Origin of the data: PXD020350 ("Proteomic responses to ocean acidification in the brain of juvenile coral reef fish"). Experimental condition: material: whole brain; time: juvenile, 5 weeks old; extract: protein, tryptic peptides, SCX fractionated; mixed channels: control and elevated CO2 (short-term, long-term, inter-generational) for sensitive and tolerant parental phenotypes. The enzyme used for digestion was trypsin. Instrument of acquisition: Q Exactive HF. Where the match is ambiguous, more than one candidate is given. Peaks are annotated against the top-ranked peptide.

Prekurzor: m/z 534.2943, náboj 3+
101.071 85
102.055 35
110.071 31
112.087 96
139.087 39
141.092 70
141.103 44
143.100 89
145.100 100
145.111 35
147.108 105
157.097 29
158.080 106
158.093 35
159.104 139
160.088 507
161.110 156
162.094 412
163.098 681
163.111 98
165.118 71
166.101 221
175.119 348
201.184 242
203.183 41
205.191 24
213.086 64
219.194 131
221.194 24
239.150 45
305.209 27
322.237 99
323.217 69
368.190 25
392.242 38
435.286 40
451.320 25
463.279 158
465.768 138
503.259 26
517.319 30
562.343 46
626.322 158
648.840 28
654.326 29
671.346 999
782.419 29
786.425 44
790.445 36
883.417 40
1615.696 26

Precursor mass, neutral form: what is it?
1599.861 Da, which is the difference m/z − 1.00728 multiplied by 3.

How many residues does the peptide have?
Number of residues: 12.

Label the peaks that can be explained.
175.119 [y1 +R], 503.259 [y4 +AQE], 671.346 [y6 +PA], 883.417 [y8 +PD], 392.242 [b1 +[+304.2054]-S], 463.279 [b2 +A], 562.343 [b3 +V], 465.768 [b6^2+ +RPD], 158.093 [y1-NH3], 654.326 [y6-NH3], 435.286 [a2], 368.190 [int. PAAQ], 101.071 [immonium Q], 102.055 [immonium E], 112.087 [immonium R-NH3], 305.209 [cleaved tag]

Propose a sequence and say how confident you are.
[+304.2054]-SAVRPDPAAQER
ID confidence: confident, 99%
Lower-ranked matches: none